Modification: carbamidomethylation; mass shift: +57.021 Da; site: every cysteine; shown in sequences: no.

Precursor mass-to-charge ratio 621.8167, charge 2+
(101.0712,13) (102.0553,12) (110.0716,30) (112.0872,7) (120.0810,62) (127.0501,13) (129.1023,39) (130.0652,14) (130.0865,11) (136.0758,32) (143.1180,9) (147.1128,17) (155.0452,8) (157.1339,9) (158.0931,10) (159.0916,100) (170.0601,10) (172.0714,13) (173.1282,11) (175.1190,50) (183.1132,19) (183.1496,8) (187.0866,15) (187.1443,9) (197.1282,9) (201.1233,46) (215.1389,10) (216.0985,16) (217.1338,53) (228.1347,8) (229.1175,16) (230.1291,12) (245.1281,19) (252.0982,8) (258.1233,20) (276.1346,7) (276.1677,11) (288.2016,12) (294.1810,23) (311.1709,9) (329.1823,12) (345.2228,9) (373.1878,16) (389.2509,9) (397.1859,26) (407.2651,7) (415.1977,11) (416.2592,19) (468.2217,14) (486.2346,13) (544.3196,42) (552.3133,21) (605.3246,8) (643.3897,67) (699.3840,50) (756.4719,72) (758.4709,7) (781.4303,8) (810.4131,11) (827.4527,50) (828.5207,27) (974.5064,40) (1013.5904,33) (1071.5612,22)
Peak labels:
imm(Q)	101.0712
imm(R-NH3)	112.0872
imm(F)	120.0810
imm(Y)	136.0758
b2-NH3+	155.0452
y1-NH3+	158.0931
b2+	172.0714
y1+	175.1190
b3-NH3+	252.0982
y2+	276.1677
internal PFQ	373.1878
y3+	389.2509
y4+	552.3133
y5+	699.3840
y6-NH3+	810.4131
y7+	974.5064
y8+	1071.5612
Peptide call: GNPFQFYLTR
Assignment confidence: 0.99
Elemental formula: C59H83N15O15
Monoisotopic mass: 1241.6193 Da
Explained intensity: 27%
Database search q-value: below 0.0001
Protein: Tyrosyl-DNA phosphodiesterase 1 (TDP1, Q9NUW8)
Residues: 161-170
Order not shown by the fragments: G1-N2, F4-Q5
Likely interfering peptide: EVWALVQAGIR/2 at m/z 621.36, with b2+ 229.1175, y2+ 288.2016, y3+ 345.2228, b3+ 415.1977, y4+ 416.2592, b4+ 486.2346, y5+ 544.3196, y6+ 643.3897, y7+ 756.4719, y9+ 1013.5904

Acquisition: Biological source: Homo sapiens. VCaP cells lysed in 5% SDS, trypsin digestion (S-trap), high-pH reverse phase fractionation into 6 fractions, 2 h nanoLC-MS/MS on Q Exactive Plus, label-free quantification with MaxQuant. Experimental condition: strain: VCaP; material: prostate cancer cell line. For digestion, trypsin was used. Precursors were fragmented using HCD; instrument: Q Exactive Plus.